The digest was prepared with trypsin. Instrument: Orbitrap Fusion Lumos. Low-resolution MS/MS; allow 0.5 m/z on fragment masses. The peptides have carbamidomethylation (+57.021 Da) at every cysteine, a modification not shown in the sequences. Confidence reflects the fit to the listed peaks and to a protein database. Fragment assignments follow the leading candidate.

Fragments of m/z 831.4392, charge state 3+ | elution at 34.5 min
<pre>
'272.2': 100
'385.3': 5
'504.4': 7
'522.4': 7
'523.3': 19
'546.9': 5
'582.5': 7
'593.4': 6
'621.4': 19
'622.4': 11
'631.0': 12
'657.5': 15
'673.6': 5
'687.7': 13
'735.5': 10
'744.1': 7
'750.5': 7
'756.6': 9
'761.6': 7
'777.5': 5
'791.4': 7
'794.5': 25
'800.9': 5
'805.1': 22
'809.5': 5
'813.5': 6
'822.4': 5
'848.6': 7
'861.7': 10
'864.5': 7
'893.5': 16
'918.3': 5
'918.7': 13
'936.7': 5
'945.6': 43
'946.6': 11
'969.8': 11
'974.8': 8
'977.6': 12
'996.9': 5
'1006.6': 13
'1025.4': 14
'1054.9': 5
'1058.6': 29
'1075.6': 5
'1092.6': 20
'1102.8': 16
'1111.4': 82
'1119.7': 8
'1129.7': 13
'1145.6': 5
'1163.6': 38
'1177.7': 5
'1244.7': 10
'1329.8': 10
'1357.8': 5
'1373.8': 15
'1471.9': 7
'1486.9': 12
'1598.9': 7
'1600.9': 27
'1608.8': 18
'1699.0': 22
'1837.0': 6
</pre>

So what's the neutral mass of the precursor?
The expression (m/z − 1.00728) × 3 evaluates to 2491.296 Da.

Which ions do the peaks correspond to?
272.2 is y2, 385.3 is b4, 504.4 is b5-18, 522.4 is b5, 546.9 is b10^2, 582.5 is b11^2, 593.4 is a6, 621.4 is b6, 631.0 is b12^2, 657.5 is y6, 687.7 is b13^2, 744.1 is b14^2, 750.5 is b7, 777.5 is y7-17, 791.4 is b15-18^2, 794.5 is y7, 864.5 is b8, 893.5 is y8, 918.7 is b17^2, 936.7 is y17^2, 977.6 is b9, 996.9 is b19^2, 1006.6 is y9, 1054.9 is y19^2, 1075.6 is b10-17, 1092.6 is b10, 1111.4 is b21^2, 1119.7 is y10, 1163.6 is b11, 1329.8 is y12, 1373.8 is b13, 1486.9 is b14, 1699.0 is b16

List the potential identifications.
SPVTHVENLDAPLLIVHGVNDPR
Assignment confidence: high
Other candidates: none close

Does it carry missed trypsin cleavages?
No, none.

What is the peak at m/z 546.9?
m/z 546.9, ion b10^2, the first 10 residues (SPVTHVENLD), charge 2+.

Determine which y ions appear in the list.
y2, y6, y7, y8, y9, y10, y12, y17 and y19.

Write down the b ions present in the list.
b4, b5, b6, b7, b8, b9, b10, b11, b12, b13, b14, b16, b17, b19 and b21.